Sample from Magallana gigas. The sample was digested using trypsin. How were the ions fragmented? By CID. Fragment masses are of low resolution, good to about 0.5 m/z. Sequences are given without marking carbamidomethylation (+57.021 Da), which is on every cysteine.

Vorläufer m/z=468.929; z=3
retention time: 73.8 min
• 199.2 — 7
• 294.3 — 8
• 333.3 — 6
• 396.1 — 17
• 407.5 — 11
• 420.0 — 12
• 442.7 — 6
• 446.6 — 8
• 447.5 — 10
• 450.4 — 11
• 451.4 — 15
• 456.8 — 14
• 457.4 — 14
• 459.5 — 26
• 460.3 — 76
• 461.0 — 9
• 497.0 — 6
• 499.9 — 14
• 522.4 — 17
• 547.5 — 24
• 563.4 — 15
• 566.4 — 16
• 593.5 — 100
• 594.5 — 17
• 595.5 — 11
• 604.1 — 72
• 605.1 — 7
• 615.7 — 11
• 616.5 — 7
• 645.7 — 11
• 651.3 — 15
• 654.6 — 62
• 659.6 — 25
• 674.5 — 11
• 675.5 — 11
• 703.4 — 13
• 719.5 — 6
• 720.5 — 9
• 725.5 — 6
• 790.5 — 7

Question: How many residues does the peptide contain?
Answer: It contains 12 residues.

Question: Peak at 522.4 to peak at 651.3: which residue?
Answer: The peaks are 128.9 apart, matching glutamate (E) with residue mass 129.0.

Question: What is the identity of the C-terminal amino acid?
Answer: Lysine [K].

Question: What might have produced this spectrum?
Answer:
- PTITVNKEDLFK | 0.99

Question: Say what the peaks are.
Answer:
294.3 y2
407.5 y3
522.4 y4
651.3 y5
447.5 y7++
497.0 y8++
604.1 y10++
654.6 y11++
199.2 b2
442.7 b8++
499.9 b9++
547.5 y9++ or b10-H2O++

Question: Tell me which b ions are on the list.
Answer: b2, b8 and b9.

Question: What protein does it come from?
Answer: Phenylalanine--tRNA ligase beta subunit (A0A8W8KA07), residues 2 to 13; the same sequence is also encoded elsewhere (other genes: 1).

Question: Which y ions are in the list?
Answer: y2, y3, y4, y5, y7, y8, y10 and y11.